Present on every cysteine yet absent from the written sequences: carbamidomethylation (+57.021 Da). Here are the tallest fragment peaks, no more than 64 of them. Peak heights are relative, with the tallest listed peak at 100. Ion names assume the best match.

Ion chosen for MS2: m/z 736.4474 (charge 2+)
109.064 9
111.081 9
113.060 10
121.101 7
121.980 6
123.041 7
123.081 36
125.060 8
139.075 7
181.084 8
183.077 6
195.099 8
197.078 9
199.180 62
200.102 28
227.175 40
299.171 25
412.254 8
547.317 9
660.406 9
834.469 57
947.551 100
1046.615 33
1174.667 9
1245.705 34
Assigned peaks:
947.551,y(9)
199.180,a(2)
834.469,y(8)
227.175,b(2)
1245.705,y(12)
1046.615,y(10)
200.102,int. AQ
299.171,int. AQV
1174.667,y(11)
660.406,y(6)
547.317,y(5)
412.254,int. IAQV
Candidate sequences:
1) LIAQVISSLTASLR, 99%
Chemical formula: C65H118N18O20
Mass error: +2.2 ppm
Share of listed intensity explained: 76%
Cleavages seen: 7 of 13
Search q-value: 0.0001
Measured neutral mass: 1470.880 Da
Order taken from the database: T10-R14

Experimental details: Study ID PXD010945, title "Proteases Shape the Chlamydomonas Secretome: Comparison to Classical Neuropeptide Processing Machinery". The sample is from Chlamydomonas reinhardtii. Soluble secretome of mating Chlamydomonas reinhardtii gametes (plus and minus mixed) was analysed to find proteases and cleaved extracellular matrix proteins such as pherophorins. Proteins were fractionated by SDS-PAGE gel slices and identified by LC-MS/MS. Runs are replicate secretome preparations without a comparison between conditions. Recorded for this sample: material: soluble secretome of mating gametes; extract: SDS-PAGE gel slice, tryptic digest. Digestion of the proteins employed trypsin. The mass spectrometer was Orbitrap Fusion.